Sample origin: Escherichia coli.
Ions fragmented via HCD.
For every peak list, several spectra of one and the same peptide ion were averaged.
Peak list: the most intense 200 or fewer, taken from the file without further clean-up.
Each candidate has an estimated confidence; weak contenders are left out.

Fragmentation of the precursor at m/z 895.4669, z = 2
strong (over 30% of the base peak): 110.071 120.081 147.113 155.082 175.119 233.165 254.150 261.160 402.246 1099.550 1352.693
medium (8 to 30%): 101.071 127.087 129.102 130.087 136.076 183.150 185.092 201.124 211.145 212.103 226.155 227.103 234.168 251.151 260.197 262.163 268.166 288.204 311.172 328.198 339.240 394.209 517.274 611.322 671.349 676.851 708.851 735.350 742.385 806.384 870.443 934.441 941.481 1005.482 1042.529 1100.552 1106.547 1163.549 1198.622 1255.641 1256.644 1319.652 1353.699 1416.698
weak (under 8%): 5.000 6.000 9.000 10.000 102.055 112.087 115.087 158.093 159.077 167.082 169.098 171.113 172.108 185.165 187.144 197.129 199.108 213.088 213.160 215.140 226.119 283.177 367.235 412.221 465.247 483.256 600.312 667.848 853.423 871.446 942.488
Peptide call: LFLPGVGTAQAAM[Oxidation]DQVR
Estimated probability: 99%
Elemental formula: C78H128N22O24S
Protein's organism: Escherichia coli
Ions assigned: 101.071 [imm Q] | 112.087 [imm R-NH3] | 120.081 [imm F] | 158.093 [y1-NH3] | 175.119 [y1] | 233.165 [a2] | 234.168 [a2 M+1] | 254.150 [internal PGV] | 261.160 [b2] | 262.163 [b2 M+1] | 268.166 [internal LPG] | 311.172 [internal PGVG] | 367.235 [internal LPGV] | 402.246 [y3] | 412.221 [internal PGVGT] | 483.256 [internal PGVGTA] | 517.274 [y4] | 600.312 [y5-CH4SO] | 671.349 [y6-CH4SO] | 676.851 [y14-CH4SO^2] | 708.851 [y14^2] | 735.350 [y6] | 742.385 [y7-CH4SO] | 806.384 [y7] | 870.443 [y8-CH4SO] | 871.446 [y8-CH4SO M+1] | 934.441 [y8] | 941.481 [y9-CH4SO] | 942.488 [y9-CH4SO M+1] | 1005.482 [y9] | 1042.529 [y10-CH4SO] | 1099.550 [y11-CH4SO] | 1100.552 [y11-CH4SO M+1] | 1163.549 [y11] | 1198.622 [y12-CH4SO] | 1255.641 [b13-H2O] | 1256.644 [b13-H2O M+1] | 1319.652 [y13] | 1352.693 [y14-CH4SO] | 1353.699 [y14-CH4SO M+1] | 1416.698 [y14]